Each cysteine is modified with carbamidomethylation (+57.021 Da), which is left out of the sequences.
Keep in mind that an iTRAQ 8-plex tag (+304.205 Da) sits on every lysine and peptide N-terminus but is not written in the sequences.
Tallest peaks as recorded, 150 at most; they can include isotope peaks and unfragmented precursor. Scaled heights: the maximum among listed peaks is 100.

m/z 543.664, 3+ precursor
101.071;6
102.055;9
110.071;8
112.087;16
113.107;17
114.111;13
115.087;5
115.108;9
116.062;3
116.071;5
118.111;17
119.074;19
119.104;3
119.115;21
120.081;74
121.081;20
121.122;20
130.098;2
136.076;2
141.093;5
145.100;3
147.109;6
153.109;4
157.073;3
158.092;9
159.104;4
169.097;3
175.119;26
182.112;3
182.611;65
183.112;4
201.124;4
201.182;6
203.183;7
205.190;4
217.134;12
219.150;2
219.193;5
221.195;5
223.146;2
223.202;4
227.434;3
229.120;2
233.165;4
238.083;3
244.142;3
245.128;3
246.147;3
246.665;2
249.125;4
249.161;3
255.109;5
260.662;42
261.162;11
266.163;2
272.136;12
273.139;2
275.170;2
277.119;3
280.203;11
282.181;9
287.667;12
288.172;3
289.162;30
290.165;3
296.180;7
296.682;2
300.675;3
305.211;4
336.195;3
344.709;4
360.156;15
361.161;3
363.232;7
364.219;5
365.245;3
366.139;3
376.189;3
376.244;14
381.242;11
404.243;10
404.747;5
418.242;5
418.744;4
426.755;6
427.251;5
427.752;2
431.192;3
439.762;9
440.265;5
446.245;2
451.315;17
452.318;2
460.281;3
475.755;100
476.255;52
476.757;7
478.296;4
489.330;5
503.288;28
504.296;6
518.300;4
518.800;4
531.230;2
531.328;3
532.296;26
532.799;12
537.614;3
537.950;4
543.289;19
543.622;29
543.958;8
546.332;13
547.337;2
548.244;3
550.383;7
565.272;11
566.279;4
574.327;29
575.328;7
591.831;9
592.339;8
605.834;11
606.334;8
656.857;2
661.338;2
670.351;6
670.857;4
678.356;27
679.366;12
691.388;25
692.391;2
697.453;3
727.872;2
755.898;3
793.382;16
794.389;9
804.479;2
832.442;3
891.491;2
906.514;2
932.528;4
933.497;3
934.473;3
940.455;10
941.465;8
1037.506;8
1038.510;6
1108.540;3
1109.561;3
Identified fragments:
451.315 y1 +K
550.383 y2 +V
697.453 y3 +F
376.244 b1 +A
489.330 b2 +L
691.388 b4 +SD
804.479 b5 +L
932.528 b6 +Q
518.800 y6-NH3 2+
101.071 immonium Q
305.211 cleaved tag
113.107 reporter ion
114.111 reporter ion
115.108 reporter ion
118.111 reporter ion
119.104 reporter ion
119.115 reporter ion
121.122 reporter ion
452.318 y1 iso1
692.391 b4 iso1
Call: ALSDLQFVK (0.90)
Mods: only the fixed ones | Share of listed intensity explained: 14% | Neutral mass: 1627.970 Da

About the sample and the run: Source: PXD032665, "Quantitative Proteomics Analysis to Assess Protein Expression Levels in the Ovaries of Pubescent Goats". Organism(s): Capra hircus. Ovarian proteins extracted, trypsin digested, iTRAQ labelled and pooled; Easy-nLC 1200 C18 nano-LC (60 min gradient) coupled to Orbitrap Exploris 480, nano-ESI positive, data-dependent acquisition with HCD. Recorded for this sample: strain: Anhui white goat; material: ovary; itraq mix: prepubertal and pubertal ovaries. Enzyme used for proteolysis: trypsin.